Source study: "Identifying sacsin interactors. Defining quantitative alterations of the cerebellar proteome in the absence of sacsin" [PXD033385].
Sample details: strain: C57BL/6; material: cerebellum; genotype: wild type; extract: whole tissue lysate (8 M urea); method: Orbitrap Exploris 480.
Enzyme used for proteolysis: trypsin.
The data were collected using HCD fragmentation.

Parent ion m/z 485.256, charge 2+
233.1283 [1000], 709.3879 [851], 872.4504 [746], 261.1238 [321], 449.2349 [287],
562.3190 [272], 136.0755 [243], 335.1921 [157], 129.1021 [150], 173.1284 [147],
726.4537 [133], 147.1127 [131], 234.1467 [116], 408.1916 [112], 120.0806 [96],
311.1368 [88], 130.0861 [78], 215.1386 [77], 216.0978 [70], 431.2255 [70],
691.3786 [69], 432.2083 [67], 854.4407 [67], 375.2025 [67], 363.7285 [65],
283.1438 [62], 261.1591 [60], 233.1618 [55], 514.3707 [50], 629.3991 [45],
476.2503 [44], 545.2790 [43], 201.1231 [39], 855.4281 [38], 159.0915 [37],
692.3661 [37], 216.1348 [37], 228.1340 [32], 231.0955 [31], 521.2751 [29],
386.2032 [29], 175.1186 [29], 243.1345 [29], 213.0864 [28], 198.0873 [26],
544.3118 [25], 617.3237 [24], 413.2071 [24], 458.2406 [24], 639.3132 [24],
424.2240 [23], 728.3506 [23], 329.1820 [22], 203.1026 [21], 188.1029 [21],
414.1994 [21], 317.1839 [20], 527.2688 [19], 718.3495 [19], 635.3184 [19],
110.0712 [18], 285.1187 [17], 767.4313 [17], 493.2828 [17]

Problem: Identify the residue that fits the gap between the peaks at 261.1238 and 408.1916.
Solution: Here the gap is 147.0678, a match for phenylalanine (F) with its residue mass of 147.0684.

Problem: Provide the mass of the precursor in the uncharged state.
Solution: Take the m/z, subtract 1.00728, multiply what remains by 2, and you get 968.497 Da.

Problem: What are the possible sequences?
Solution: PYFINTSK 0.99

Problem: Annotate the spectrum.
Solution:
y1: 147.11
y2: 234.15
y3: 335.19
y4: 449.23
y5: 562.32
y6: 709.39
y7: 872.45
b2: 261.12
b3: 408.19
b4: 521.28
b5: 635.32
y1-H2O: 129.10
y1-NH3: 130.09
y2-H2O: 216.13
y3-H2O: 317.18
y4-H2O: 431.23
y4-NH3: 432.21
y5-H2O: 544.31
y6-H2O: 691.38
y6-NH3: 692.37
y7-H2O: 854.44
y7-NH3: 855.43
b6-H2O: 718.35
a2: 233.13
a4: 493.28
precursor-H2O^2: 476.25
int(NT-CO): 188.10
int(NT-H2O): 198.09
int(NT): 216.10
int(IN): 228.13
int(FI): 261.16
int(YF-CO): 283.14
int(YF): 311.14
int(INT): 329.18
int(FIN): 375.20
int(YFI): 424.22
imm F: 120.08
imm Y: 136.08

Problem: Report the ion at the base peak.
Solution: The signal at m/z 233.1283 is annotated a2: the first 2 residues (PY), charge 1+, minus CO.

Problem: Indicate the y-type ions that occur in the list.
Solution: y1, y2, y3, y4, y5, y6 and y7.

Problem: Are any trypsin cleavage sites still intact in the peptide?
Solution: Missed sites: 0.

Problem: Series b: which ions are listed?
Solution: b2, b3, b4 and b5.